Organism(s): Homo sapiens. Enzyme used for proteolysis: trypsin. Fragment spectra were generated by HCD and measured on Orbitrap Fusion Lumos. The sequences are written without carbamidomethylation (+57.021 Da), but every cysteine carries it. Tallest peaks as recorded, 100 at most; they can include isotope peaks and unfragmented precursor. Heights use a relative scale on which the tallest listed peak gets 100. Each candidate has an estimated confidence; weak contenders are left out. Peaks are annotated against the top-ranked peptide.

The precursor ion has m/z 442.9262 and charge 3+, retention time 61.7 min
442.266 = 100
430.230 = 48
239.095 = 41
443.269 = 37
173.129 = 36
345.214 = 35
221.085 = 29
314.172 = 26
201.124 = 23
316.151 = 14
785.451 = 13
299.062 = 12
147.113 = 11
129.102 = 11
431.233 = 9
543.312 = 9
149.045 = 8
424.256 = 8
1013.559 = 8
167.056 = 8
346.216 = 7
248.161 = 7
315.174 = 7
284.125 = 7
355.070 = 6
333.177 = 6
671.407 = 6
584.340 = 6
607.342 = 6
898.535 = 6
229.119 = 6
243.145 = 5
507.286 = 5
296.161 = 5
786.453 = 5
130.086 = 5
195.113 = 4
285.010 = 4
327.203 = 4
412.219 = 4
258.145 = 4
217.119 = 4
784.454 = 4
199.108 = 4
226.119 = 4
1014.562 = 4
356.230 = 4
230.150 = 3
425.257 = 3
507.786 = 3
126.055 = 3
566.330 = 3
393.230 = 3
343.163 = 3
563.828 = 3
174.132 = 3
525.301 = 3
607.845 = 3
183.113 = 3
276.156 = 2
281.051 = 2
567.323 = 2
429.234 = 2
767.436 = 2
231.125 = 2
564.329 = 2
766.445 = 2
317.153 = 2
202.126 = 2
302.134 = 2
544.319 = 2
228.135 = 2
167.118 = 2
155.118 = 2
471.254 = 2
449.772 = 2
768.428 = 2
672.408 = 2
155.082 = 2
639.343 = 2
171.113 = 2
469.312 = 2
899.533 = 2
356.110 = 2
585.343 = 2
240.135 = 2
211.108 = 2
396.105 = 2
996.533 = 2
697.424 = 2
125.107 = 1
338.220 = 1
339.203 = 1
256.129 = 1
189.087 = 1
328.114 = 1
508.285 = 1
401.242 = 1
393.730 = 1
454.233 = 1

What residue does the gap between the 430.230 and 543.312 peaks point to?
The difference is 113.082, which corresponds to leucine or isoleucine (L/I), residue mass 113.084.

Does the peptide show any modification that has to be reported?
No, none to report.

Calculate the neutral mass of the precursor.
1325.757 Da, i.e. (m/z − 1.00728) × 3.

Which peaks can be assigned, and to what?
y1	147.113
y2	276.156
y3	333.177
y4	430.230
y5	543.312
y6	671.407
y7	785.451
y7^2	393.230
y8	898.535
y8^2	449.772
y9	1013.559
y9^2	507.286
y10^2	563.828
y11^2	607.342
b2	201.124
b4	429.234
b7	784.454
y1-H2O	129.102
y1-NH3	130.086
y2-H2O	258.145
y3-NH3	316.151
y4-H2O	412.219
y5-H2O	525.301
y6-H2O^2	327.203
y7-NH3	768.428
y9-NH3	996.533
b2-H2O	183.113
b7-H2O	766.445
b7-NH3	767.436
a2	173.129
a4	401.242
internal-PG	155.082
internal-IN	228.135
internal-LD	229.119
internal-NK	243.145
internal-PGE	284.125
internal-DIN	343.163
internal-INK	356.230
internal-INKL	469.312
internal-DINK	471.254
a2 M+1	174.132
b2 M+1	202.126
y3-NH3 M+1	317.153
y7^2 M+1	393.730
y4 M+1	431.233
y9^2 M+1	507.786
y9^2 M+2	508.285
y5 M+1	544.319
y10^2 M+1	564.329
y11^2 M+1	607.845
y6 M+1	672.408
y7 M+1	786.453
y8 M+1	899.533
y9 M+1	1014.562

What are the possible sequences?
LSLDINKLPGEK
Assignment confidence: 99%